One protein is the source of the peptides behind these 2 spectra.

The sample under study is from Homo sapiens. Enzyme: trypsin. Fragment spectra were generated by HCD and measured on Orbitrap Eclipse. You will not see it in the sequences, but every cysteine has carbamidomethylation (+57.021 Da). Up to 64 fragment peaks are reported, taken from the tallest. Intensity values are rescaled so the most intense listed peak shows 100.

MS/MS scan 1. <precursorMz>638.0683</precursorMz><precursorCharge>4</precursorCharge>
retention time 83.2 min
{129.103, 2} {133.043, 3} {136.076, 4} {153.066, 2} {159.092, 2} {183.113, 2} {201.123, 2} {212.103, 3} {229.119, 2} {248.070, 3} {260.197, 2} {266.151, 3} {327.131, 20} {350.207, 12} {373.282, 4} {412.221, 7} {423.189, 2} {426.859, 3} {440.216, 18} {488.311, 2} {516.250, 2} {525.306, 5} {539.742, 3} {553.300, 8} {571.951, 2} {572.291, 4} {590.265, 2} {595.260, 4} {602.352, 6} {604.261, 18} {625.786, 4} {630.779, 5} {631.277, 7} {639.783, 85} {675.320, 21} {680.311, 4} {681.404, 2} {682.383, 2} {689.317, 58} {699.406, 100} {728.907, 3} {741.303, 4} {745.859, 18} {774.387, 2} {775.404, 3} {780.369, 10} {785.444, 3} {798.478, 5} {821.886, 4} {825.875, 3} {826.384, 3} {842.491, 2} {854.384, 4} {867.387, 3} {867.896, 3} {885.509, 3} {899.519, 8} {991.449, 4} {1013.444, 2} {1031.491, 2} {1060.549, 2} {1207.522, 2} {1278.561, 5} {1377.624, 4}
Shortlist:
#1 SCENIHLHSEAVLCTVPNDLLK [high]
Peak assignments: 129.103 -> y(1)-H2O | 133.043 -> imm(C(cam)) | 183.113 -> int(TV-H2O) | 201.123 -> int(TV) | 212.103 -> int(PN) | 229.119 -> int(DL) | 248.070 -> b(2) | 260.197 -> y(2) | 327.131 -> int(PND) | 350.207 -> y(6)(2+) | 373.282 -> y(3) | 412.221 -> int(TVPN) | 426.859 -> b(11)(3+) | 440.216 -> int(PNDL) | 488.311 -> y(4) | 539.742 -> b(9)(2+) | 553.300 -> int(PNDLL) | 595.260 -> b(10)-H2O(2+) | 602.352 -> y(5) | 604.261 -> b(10)(2+) | 630.779 -> b(11)-H2O(2+) | 631.277 -> b(11)-NH3(2+) | 639.783 -> b(11)(2+) | 680.311 -> b(12)-H2O(2+) | 681.404 -> y(6)-H2O | 682.383 -> y(6)-NH3 | 689.317 -> b(12)(2+) | 699.406 -> y(6) | 741.303 -> b(6) | 745.859 -> b(13)(2+) | 798.478 -> y(7) | 825.875 -> b(14)(2+) | 854.384 -> b(7) | 867.387 -> b(15)-H2O(2+) | 867.896 -> b(15)-NH3(2+) | 899.519 -> y(8) | 991.449 -> b(8) | 1031.491 -> b(18)(2+) | 1207.522 -> b(10) | 1278.561 -> b(11) | 1377.624 -> b(12)

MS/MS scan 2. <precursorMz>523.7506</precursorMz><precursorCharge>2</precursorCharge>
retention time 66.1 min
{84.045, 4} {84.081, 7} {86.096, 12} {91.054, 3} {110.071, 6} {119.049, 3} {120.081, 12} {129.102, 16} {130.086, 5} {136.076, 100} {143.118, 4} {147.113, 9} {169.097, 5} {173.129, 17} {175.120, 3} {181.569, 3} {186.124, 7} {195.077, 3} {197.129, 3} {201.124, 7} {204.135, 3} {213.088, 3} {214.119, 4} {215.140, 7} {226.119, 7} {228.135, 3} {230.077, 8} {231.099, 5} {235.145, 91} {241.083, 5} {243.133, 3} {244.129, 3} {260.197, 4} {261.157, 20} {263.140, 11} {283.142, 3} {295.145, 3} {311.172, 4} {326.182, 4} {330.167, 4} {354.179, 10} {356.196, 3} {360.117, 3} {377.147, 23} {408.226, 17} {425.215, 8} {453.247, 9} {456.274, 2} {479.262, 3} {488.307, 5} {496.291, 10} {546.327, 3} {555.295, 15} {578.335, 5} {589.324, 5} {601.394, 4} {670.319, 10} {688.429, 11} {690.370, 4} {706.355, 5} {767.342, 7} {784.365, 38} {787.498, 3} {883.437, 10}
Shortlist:
#1 YVNDFFNK [high]
Peak assignments: 84.081 -> imm(K-NH3) | 120.081 -> imm(F) | 129.102 -> y(1)-H2O | 130.086 -> y(1)-NH3 | 136.076 -> imm(Y) | 147.113 -> y(1) | 186.124 -> int(VN-CO) | 214.119 -> int(VN) | 230.077 -> int(ND) | 235.145 -> a(2) | 244.129 -> y(2)-NH3 | 261.157 -> y(2) | 263.140 -> b(2) | 295.145 -> int(FF) | 377.147 -> int(NDF) | 408.226 -> y(3) | 555.295 -> y(4) | 670.319 -> y(5) | 767.342 -> y(6)-NH3 | 784.365 -> y(6) | 883.437 -> y(7)

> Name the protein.
Hepatocyte growth factor receptor (MET, P08581).

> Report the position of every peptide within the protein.
YVNDFFNK (369-376), SCENIHLHSEAVLCTVPNDLLK (881-902).

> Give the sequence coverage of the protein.
Coverage by residue: 30 of 1390 (2%).